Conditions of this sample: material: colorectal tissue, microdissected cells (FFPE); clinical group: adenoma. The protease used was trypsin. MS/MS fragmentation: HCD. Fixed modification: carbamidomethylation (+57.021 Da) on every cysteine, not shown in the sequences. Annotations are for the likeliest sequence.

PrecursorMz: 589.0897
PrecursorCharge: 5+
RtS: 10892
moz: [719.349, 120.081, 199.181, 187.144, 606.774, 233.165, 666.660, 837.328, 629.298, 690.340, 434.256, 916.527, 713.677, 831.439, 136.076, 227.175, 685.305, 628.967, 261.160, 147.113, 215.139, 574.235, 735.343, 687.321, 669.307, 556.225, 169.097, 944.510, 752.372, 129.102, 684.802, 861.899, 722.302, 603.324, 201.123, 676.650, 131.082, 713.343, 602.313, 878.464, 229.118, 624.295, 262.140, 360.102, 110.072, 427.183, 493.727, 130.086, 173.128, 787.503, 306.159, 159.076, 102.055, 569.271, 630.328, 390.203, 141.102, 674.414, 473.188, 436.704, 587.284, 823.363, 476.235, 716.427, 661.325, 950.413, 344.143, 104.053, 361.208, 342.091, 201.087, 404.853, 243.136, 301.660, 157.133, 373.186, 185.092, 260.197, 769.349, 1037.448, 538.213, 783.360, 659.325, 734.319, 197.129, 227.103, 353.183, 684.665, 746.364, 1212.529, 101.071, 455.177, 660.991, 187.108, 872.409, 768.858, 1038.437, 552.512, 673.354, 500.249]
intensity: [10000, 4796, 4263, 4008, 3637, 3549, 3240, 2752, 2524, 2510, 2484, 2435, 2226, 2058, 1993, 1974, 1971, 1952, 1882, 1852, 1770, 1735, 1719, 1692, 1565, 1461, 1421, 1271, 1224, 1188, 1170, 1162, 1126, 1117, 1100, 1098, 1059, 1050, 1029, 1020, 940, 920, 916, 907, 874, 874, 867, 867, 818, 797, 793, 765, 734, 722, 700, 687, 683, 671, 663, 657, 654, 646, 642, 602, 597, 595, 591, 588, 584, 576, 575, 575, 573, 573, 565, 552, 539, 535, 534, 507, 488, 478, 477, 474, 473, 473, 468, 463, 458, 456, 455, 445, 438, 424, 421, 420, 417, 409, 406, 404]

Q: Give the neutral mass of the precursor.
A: In daltons, 2940.412, from (m/z − 1.00728) × 5.

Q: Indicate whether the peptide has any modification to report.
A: Modifications to report: none.

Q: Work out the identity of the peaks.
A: 147.113 is y1; 434.256 is y3; 735.343 is y6; 872.409 is y7; 436.704 is y7 2+; 493.727 is y8 2+; 606.774 is y10 2+; 404.853 is y10 3+; 628.967 is y16 3+; 666.660 is y17 3+; 690.340 is y18 3+; 719.349 is y19 3+; 752.372 is y20 3+; 215.139 is b2; 574.235 is b5; 687.321 is b6; 129.102 is y1-H2O; 130.086 is y1-NH3; 734.319 is y12-H2O 2+; 197.129 is b2-H2O; 556.225 is b5-H2O; 669.307 is b6-H2O; 187.144 is a2; 659.325 is a6; 342.091 is EDD-H2O internal; 344.143 is DDL internal; 360.102 is EDD internal; 473.188 is IEDD internal; 102.055 is E immonium; 104.053 is M immonium; 110.072 is H immonium; 629.298 is y16 3+ isotope

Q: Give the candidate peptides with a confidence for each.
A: TIEDDLVSALVRSGCIPENHGEDMRK (prob. 99%)

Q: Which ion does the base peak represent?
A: That's y19 3+ at m/z 719.349, in other words the last 19 residues (SALVRSGCIPENHGEDMRK), charge 3+.

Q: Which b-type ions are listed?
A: b2, b5 and b6.

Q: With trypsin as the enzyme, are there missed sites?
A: Yes: after R12 and R25 (2 in all).

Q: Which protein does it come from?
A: Pseudouridylate synthase 1 homolog (PUS1, Q9Y606), residues 111 to 136.